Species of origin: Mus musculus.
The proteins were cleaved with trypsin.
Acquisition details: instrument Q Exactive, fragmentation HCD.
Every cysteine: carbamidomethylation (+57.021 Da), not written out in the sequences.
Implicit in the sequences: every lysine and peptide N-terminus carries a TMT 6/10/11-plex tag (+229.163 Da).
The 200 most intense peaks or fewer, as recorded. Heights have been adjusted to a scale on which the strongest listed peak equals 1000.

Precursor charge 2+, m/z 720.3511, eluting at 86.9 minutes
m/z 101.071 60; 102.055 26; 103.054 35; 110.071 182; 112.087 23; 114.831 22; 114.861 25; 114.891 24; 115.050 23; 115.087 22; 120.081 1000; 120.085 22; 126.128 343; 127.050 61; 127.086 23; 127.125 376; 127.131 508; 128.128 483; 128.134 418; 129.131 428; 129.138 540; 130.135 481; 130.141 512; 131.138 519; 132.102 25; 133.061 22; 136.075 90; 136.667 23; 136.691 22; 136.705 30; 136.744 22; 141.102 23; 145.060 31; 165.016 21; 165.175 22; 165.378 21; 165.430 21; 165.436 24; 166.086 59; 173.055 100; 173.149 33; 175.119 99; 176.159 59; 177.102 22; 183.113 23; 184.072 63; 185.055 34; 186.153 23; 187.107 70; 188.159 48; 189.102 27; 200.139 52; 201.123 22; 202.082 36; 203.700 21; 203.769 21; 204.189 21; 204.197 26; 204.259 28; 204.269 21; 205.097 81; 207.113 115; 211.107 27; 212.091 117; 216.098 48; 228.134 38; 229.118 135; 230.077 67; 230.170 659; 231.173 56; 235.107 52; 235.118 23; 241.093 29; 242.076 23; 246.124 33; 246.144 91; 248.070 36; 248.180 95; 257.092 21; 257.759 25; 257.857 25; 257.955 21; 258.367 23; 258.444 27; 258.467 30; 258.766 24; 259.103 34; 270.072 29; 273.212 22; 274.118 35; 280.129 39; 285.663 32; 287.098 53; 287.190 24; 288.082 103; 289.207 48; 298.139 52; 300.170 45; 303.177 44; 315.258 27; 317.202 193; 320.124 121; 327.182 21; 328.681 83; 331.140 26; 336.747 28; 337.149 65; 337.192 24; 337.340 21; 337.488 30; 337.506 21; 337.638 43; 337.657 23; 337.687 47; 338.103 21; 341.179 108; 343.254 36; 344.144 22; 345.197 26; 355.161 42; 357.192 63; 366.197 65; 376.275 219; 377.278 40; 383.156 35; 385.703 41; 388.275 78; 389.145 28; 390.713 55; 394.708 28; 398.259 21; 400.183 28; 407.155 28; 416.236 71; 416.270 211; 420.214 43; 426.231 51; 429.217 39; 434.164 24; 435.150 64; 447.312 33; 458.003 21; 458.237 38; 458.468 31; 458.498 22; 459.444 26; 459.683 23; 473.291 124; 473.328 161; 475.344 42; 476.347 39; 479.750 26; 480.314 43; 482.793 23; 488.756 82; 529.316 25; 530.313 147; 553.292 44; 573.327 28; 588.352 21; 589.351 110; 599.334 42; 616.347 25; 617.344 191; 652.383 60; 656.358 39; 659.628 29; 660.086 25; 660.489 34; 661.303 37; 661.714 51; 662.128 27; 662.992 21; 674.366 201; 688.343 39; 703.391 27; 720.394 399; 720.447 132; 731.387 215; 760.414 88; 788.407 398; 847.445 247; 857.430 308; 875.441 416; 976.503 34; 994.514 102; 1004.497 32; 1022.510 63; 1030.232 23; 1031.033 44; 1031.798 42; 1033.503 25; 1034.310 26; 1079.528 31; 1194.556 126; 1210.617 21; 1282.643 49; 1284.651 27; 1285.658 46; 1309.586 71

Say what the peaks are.
| m/z | ion |
|---|---|
| 132.102 | y1 +L |
| 246.144 | y2 +N |
| 317.202 | b1 +S |
| 416.270 | b2 +V |
| 473.291 | b3 +G |
| 530.313 | b4 +G |
| 617.344 | b5 +S |
| 674.366 | b6 +G |
| 731.387 | b7 +G |
| 788.407 | b8 +G |
| 875.441 | b9 +S |
| 1022.510 | b10 +F |
| 1079.528 | b11 +G |
| 1194.556 | b12 +D |
| 228.134 | y2-H2O |
| 229.118 | y2-NH3 |
| 344.144 | y3-NH3 |
| 400.183 | y4-H2O |
| 398.259 | b2-H2O |
| 599.334 | b5-H2O |
| 656.358 | b6-H2O |
| 857.430 | b9-H2O |
| 1004.497 | b10-H2O |
| 289.207 | a1 |
| 388.275 | a2 |
| 589.351 | a5 |
| 703.391 | a7 |
| 760.414 | a8 |
| 847.445 | a9 |
| 994.514 | a10 |
| 115.050 | internal-GG |
| 127.050 | internal-GS-H2O |
| 145.060 | internal-GS |
| 173.055 | internal-GD |
| 177.102 | internal-FG-CO |
| 184.072 | internal-GGS-H2O |
| 202.082 | internal-GGS |
| 205.097 | internal-FG |
| 207.113 | internal-SF-CO |
| 230.077 | internal-DN |
| 235.107 | internal-SF |
| 259.103 | internal-GGSG |
| 287.098 | internal-GDN |
| 320.124 | internal-FGD |
| 407.155 | internal-SFGD |
| 434.164 | internal-FGDN |
| 120.081 | Imm-F |
| 230.170 | tag ion |
| 126.128 | reporter ion |
| 127.125 | reporter ion |
| 127.131 | reporter ion |
| 128.128 | reporter ion |
| 128.134 | reporter ion |
| 129.131 | reporter ion |
| 129.138 | reporter ion |
| 130.135 | reporter ion |
| 130.141 | reporter ion |
| 131.138 | reporter ion |
| 231.173 | tag ion 13C |

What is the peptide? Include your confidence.
1. SVGGSGGGSFGDNL, very strong, 99%

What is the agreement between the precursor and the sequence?
Theoretical m/z = 720.3518, thus error = -1.0 ppm.

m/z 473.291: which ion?
m/z 473.291 is identified as b3, representing the first 3 residues (SVG), charge 1+.

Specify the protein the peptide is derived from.
Prelamin-A/C (Lmna, P48678), residues 629 to 642 (shared; other genes: 1).